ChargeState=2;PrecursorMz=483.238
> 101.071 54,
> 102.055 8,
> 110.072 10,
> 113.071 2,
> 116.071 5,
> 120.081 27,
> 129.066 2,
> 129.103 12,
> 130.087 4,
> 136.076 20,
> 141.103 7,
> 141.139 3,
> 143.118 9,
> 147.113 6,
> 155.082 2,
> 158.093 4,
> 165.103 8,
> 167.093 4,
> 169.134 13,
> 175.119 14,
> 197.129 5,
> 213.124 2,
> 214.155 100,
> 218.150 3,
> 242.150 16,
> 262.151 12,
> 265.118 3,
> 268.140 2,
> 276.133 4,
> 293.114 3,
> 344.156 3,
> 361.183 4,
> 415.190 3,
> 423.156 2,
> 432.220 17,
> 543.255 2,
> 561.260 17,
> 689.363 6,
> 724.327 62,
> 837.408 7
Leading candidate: [+57.0215]-ALYEAGER (confidence 90%)
PTMs: carbamidomethylation on the N-terminus
Elemental formula: C41H64N12O15
Explained intensity: 69%
Backbone bonds with an ion: 6 of 7
Source protein: Annexin A1 (ANXA1, P04083)
Species: Homo sapiens
Measured neutral mass: 964.461 Da
Order not shown by the fragments: G6-E7
Assigned peaks:
- 175.119: y1 +R
- 361.183: y3 +GE
- 432.220: y4 +A
- 561.260: y5 +E
- 724.327: y6 +Y
- 837.408: y7 +L
- 129.066: b1 +[+57.0215]-A
- 242.150: b2 +L
- 158.093: y1-NH3
- 344.156: y3-NH3
- 415.190: y4-NH3
- 543.255: y5-H2O
- 101.071: a1
- 214.155: a2
- 265.118: internal YE-CO
- 293.114: internal YE
- 102.055: imm. E
- 136.076: imm. Y

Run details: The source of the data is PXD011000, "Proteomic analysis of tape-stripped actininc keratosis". The biological source of the sample is Homo sapiens. The sample: material: skin stratum corneum (tape strip); clinical group: normal skin. The digesting enzyme was trypsin. Recorded with HCD fragmentation (instrument: Q Exactive).